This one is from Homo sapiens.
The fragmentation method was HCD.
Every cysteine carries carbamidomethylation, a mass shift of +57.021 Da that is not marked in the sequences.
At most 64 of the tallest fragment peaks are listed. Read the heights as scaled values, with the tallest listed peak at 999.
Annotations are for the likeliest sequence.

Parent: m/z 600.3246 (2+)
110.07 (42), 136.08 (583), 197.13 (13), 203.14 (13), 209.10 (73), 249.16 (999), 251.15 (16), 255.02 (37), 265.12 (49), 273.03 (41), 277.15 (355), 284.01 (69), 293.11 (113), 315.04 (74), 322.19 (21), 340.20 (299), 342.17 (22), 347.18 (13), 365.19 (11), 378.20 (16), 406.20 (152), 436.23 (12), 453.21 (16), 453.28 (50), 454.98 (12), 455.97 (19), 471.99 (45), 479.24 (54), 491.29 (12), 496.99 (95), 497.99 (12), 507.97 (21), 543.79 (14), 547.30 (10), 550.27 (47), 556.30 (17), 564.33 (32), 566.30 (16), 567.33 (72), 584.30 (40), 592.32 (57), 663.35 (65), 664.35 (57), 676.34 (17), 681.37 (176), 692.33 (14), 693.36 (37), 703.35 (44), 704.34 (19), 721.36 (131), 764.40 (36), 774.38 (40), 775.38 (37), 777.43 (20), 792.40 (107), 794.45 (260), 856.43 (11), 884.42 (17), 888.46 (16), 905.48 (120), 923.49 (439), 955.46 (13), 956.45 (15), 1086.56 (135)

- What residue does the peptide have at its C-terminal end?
  Leucine or isoleucine, symbol L/I.

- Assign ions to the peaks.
  203.14 is y2, 340.20 is y3, 453.28 is y4, 681.37 is y6, 794.45 is y7, 923.49 is y8, 1086.56 is y9, 543.79 is y9²⁺, 277.15 is b2, 406.20 is b3, 322.19 is y3-H2O, 905.48 is y8-H2O, 249.16 is a2, 378.20 is a3, 209.10 is internal-HA, 251.15 is internal-LH, 265.12 is internal-YE-CO, 293.11 is internal-YE, 342.17 is internal-LNN, 365.19 is internal-NLH, 436.23 is internal-NLHA, 479.24 is internal-NNLH, 110.07 is immonium H, 136.08 is immonium Y

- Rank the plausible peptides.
  LYELNNLHAL
Confidence in the match: confident, 99%
Other candidates: none found

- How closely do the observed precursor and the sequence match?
  Taking 600.3246 as the calculated m/z, the error equals 0.0 ppm.

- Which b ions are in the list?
  b2 and b3.

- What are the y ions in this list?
  y2, y3, y4, y6, y7, y8 and y9.

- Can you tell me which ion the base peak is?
  The peak at m/z 249.16 is assigned to a2, which represents the first 2 residues (LY), charge 1+, minus CO.